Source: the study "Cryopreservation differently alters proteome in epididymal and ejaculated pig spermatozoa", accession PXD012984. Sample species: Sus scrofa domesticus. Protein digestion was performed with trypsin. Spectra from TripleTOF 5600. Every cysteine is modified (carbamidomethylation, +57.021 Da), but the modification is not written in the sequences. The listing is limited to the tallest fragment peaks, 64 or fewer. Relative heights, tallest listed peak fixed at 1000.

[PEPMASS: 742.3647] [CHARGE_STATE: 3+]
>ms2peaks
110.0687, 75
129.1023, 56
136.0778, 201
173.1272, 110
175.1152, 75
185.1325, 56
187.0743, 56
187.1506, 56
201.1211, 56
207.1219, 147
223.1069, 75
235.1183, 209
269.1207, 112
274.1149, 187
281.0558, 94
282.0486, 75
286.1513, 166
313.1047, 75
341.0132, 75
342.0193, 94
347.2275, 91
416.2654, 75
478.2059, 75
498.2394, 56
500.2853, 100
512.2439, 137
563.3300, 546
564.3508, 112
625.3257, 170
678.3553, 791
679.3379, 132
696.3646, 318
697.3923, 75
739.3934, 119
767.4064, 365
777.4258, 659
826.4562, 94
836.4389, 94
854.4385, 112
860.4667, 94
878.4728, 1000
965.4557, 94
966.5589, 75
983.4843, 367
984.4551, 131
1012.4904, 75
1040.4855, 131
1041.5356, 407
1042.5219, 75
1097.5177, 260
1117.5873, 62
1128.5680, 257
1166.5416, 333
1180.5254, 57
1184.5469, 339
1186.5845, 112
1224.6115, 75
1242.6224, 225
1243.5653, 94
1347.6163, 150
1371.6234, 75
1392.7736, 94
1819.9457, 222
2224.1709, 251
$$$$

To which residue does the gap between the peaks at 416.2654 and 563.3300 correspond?
Gap of 147.0646 observed, consistent with residue mass 147.0684 for phenylalanine (F).

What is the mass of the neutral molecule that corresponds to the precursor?
2224.072 Da; that is (m/z − 1.00728) times 3.

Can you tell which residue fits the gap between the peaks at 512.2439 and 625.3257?
The interval measures 113.0818 and matches leucine or isoleucine (L/I), residue mass 113.0841.

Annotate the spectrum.
y3 416.2654, y4 563.3300, y5 678.3553, y6 777.4258, y7 878.4728, y8 1041.5356, y9 1128.5680, y11 1242.6224, b2 286.1513, b4 512.2439, b5 625.3257, b6 696.3646, b7 767.4064, b8 854.4385, b9 983.4843, b10 1040.4855, b11 1097.5177, b12 1184.5469, b13 1347.6163, y7-H2O 860.4667, y11-H2O 1224.6115, b2-NH3 269.1207, b6-NH3 679.3379, b8-H2O 836.4389, b9-H2O 965.4557, b12-H2O 1166.5416, internal-TV-CO 173.1272, internal-TV 201.1211, imm Y 136.0778

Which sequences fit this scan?
ERPELAASEGGSYTVDFLQR, probability 99%

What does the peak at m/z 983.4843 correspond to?
m/z 983.4843 is b9: the first 9 residues (ERPELAASE), charge 1+.

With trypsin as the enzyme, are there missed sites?
Count: 0.